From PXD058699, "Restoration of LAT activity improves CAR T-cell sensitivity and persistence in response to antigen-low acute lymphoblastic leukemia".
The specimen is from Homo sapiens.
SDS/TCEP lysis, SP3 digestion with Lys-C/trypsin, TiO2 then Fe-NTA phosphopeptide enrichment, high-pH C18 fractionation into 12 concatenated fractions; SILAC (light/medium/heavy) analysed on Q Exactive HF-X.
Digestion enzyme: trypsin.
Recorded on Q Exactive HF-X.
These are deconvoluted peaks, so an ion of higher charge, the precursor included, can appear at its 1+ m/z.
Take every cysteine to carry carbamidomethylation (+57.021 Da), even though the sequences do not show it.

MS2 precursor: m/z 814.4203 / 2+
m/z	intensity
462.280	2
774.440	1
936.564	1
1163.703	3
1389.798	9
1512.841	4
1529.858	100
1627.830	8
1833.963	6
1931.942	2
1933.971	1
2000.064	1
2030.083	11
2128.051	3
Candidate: AS[+79.9663]PEARPQIPTKPR
Estimated probability: 60%
Peak labels: y8 at 936.564 | y10 at 1163.703 | y12 at 1389.798 | prec at 1627.830